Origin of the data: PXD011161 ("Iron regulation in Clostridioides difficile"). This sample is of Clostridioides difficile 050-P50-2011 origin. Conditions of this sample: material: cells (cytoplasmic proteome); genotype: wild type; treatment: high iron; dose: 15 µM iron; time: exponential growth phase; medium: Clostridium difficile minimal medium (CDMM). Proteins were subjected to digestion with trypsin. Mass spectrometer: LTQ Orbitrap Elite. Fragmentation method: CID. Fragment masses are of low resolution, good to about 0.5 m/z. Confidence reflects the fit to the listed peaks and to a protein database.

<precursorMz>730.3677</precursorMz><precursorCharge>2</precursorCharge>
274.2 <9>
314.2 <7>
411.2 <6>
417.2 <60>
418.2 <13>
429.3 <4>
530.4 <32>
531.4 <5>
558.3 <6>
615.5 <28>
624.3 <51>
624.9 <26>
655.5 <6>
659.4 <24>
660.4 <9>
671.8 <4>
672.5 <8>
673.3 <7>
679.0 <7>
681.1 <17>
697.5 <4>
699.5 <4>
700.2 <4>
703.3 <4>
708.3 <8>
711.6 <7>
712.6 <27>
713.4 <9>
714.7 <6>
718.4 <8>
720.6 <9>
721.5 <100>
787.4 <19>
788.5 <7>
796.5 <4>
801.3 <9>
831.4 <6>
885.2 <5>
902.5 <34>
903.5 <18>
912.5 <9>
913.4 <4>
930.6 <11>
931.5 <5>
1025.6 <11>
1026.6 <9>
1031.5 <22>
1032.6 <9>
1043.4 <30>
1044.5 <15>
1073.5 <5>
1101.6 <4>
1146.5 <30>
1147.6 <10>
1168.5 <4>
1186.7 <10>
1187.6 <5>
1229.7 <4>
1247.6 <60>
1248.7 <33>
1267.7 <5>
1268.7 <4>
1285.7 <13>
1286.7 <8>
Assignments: 274.2: y2 +VR, 417.2: y3 +E[+14.0157], 530.4: y4 +I, 659.4: y5 +E, 787.4: y6 +Q, 902.5: y7 +D, 1031.5: y8 +E, 1146.5: y9 +D, 1247.6: y10 +T, 624.3: y10++, 681.1: y11++ +L, 314.2: b3 +VLT, 429.3: b4 +D, 558.3: b5 +E, 673.3: b6 +D, 801.3: b7 +Q, 930.6: b8 +E, 1043.4: b9 +I, 1186.7: b10 +E[+14.0157], 1285.7: b11 +V, 1229.7: y10-H2O, 615.5: y10-H2O++, 411.2: b4-H2O, 1168.5: b10-H2O, 1267.7: b11-H2O, 721.5: precursor-H2O++, 418.2: y3 13C, 531.4: y4 13C, 660.4: y5 13C, 788.5: y6 13C, 903.5: y7 13C, 931.5: b8 13C, 1032.6: y8 13C, 1044.5: b9 13C, 1147.6: y9 13C, 1187.6: b10 13C, 1248.7: y10 13C, 1286.7: b11 13C
Rank 1: VLTDEDQEIE[+14.0157]VR 90%
Calculated mass: 1458.7202 Da; Precursor mass error: +0.4 ppm; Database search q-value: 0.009; Source protein: DNA-directed RNA polymerase subunit beta (rpoB, Q18CF1); Location: 1157-1168; Taxon: Clostridioides difficile; Neutral mass: 1458.721 Da